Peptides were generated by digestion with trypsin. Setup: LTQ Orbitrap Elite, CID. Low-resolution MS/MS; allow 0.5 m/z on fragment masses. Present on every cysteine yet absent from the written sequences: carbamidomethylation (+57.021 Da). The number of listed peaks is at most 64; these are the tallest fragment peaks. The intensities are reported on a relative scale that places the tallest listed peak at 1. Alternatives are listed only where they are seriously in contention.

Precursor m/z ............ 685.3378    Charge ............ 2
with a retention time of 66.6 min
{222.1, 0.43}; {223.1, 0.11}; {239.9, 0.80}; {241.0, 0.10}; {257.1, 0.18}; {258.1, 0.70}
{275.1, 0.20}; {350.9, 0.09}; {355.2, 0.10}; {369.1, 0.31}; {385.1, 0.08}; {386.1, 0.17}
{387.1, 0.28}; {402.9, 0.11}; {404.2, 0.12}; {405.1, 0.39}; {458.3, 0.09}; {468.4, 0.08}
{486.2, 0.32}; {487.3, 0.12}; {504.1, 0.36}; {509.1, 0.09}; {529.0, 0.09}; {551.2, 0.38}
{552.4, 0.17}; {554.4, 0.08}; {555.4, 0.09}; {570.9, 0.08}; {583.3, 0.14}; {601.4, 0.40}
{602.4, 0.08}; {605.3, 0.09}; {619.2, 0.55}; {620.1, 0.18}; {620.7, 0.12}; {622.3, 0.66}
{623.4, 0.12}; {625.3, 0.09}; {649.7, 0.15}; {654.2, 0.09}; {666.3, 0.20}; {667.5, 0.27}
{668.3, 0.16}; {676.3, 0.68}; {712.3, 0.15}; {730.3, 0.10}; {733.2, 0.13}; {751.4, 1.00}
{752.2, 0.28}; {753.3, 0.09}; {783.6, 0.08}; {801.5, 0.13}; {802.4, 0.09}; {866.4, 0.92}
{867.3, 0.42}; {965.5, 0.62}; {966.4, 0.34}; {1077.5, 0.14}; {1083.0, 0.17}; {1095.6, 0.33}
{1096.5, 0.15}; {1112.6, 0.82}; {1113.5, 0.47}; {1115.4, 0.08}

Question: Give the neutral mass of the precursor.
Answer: 1368.661 Da [(m/z − 1.00728) × 2].

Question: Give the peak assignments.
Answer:
mz,ion
275.1,y_2
404.2,y_3
551.2,y_4
622.3,y_5
751.4,y_6
866.4,y_7
965.5,y_8
1112.6,y_9
620.7,y_10²⁺
258.1,b_2
405.1,b_3
504.1,b_4
619.2,b_5
1095.6,b_9
257.1,y_2-H2O
386.1,y_3-H2O
605.3,y_5-NH3
733.2,y_6-H2O
486.2,b_4-H2O
730.3,b_6-H2O
801.5,b_7-H2O
1077.5,b_9-H2O
387.1,b_3-H2O or y_3-NH3
676.3,precursor-H2O²⁺
620.1,b_5 isotope
623.4,y_5 isotope
752.2,y_6 isotope
867.3,y_7 isotope
1096.5,b_9 isotope
1113.5,y_9 isotope

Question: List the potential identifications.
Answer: EKFVDEAFEQK
Estimated confidence: confident

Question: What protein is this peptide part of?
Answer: Protein-L-isoaspartate O-methyltransferase (pcm, P0A7A6), residues 33 to 43.